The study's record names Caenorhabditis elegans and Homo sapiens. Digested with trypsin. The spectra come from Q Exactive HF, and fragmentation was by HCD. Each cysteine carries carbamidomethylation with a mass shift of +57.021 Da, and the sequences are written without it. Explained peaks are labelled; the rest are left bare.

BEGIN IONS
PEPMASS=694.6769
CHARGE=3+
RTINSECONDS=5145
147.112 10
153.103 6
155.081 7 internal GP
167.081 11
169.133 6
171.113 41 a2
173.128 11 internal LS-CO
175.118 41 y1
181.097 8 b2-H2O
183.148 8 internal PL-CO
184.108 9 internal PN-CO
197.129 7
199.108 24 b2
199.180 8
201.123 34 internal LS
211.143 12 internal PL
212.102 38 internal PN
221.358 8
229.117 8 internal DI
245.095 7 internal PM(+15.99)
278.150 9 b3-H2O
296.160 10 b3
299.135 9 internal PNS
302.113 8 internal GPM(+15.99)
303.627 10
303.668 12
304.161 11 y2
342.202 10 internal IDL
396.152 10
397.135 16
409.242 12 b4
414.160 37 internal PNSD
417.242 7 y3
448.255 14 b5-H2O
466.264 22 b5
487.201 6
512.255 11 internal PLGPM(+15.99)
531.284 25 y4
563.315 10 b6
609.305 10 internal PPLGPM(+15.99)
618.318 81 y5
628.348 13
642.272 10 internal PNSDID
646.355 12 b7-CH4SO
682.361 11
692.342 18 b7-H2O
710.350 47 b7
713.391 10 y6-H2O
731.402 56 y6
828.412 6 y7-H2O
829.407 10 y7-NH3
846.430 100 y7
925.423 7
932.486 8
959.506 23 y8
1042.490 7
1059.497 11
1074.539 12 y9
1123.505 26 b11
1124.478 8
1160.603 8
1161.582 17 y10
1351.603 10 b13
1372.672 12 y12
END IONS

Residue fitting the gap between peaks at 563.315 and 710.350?
The distance between the peaks is 147.035, which fits the residue mass of methionine (M) with oxidation, 147.035.

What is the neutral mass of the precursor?
The calculation (m/z − 1.00728) × 3 returns 2081.009 Da.

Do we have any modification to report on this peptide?
Yes, the peptide carries oxidation on M7.

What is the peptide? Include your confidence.
TPPLGPM(+15.99)PNSDIDLSNLER (0.99)

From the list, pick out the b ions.
b2, b3, b4, b5, b6, b7, b11 and b13.

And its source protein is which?
Large ribosomal subunit protein mL38 (MRPL38, Q96DV4, Homo sapiens), residues 29 to 47.

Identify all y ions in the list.
y1, y2, y3, y4, y5, y6, y7, y8, y9, y10 and y12.

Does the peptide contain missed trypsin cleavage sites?
The peptide contains none.